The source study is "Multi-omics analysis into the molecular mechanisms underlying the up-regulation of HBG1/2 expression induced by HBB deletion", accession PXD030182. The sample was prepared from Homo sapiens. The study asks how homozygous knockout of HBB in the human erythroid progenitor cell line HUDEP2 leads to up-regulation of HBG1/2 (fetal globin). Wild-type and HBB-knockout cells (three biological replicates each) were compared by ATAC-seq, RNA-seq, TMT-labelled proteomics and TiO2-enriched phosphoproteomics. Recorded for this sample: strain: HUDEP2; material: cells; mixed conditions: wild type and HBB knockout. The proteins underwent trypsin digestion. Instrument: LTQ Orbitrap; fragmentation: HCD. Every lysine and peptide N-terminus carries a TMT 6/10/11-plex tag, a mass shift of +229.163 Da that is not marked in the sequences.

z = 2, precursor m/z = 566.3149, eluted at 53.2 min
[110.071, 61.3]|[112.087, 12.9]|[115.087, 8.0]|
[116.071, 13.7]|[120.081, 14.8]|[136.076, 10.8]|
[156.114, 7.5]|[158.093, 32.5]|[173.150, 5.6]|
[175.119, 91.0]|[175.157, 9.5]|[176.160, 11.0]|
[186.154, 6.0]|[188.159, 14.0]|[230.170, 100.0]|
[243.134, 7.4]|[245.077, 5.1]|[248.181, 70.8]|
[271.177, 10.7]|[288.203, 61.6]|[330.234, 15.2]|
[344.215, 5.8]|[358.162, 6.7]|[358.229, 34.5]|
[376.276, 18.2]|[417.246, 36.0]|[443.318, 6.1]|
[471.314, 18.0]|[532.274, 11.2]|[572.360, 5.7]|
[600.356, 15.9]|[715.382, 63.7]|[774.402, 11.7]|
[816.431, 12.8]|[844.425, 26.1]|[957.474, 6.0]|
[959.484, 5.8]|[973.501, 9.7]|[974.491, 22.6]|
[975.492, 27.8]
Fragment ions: 175.119 [y_1 +R], 288.203 [y_2 +L], 417.246 [y_3 +E], 532.274 [y_4 +D], 774.402 [y_6 +LE], 358.229 [b_1 +Q], 471.314 [b_2 +L], 600.356 [b_3 +E], 715.382 [b_4 +D], 844.425 [b_5 +E], 158.093 [y_1-NH3], 271.177 [y_2-NH3], 330.234 [a_1], 443.318 [a_2], 572.360 [a_3], 816.431 [a_5], 243.134 [internal LE], 245.077 [internal ED], 358.162 [internal LED], 112.087 [imm. R-NH3], 230.170 [whole tag]
Possible identities:
#1 QLEDELR (firm)
Chemical formula: C45[13C]4H83N12[15N]O17
Intensity explained: 64%
Protein's organism: Homo sapiens
Stretches of unproven order: none